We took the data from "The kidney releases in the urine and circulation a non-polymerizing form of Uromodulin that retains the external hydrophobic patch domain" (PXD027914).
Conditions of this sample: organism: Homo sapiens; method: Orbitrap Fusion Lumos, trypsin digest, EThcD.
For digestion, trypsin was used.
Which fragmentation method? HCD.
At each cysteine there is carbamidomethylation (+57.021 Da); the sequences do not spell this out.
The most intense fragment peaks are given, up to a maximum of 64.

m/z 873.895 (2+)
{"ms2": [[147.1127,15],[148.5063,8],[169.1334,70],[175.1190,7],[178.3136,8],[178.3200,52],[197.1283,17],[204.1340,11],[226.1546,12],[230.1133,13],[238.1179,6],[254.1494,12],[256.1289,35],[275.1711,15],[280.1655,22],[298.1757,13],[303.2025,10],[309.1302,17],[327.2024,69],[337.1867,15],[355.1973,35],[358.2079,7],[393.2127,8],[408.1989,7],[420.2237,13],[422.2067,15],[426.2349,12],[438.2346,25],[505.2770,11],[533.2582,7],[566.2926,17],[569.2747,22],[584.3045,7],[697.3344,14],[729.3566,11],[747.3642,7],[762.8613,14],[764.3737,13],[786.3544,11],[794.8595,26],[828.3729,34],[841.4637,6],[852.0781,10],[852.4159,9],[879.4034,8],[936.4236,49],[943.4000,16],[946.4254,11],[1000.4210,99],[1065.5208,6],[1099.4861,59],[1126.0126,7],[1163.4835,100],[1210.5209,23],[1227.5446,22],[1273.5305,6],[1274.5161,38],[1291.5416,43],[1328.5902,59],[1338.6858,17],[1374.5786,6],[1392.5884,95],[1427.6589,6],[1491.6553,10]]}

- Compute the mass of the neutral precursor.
  That works out to 1745.775 Da: (m/z − 1.00728) × 2.

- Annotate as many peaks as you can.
  y1 +K (147.1127); y3 +GA (275.1711); y4 +M[+15.9949] (422.2067); y5 +F (569.2747); y6 +Q (697.3344); y7 +M (828.3729); y8 +D (943.4000); y9 +G (1000.4210); y10 +Y (1163.4835); y11 +Q (1291.5416); y12 +T (1392.5884); y13 +V (1491.6553); y14^2 +P (794.8595); b3 +TGP (256.1289); b4 +V (355.1973); b6 +TQ (584.3045); b7 +Y (747.3642); y4-CH4SO (358.2079); y5-CH4SO (505.2770); y7-CH4SO (764.3737); y8-CH4SO (879.4034); y9-CH4SO (936.4236); y10-CH4SO (1099.4861); y11-CH4SO (1227.5446); y11-H2O (1273.5305); y11-NH3 (1274.5161); y12-CH4SO (1328.5902); y12-H2O (1374.5786); y13-CH4SO (1427.6589); y14-CH4SO^2 (762.8613); b3-H2O (238.1179); b4-H2O (337.1867); b5-H2O (438.2346); b6-H2O (566.2926); b7-H2O (729.3566); a4 (327.2024); int PV-CO (169.1334); int PV (197.1283); int TQ (230.1133); int GPV (254.1494); int PVT-H2O (280.1655); int PVT (298.1757); int PVTQ (426.2349)

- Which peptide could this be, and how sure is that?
  * TGPVTQYGDMQFM[+15.9949]GAK, 99%

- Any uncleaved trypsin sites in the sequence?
  Missed cleavages: none.

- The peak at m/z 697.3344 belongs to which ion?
  The ion y6 gives the peak at m/z 697.3344; it corresponds to the last 6 residues (QFMGAK), charge 1+.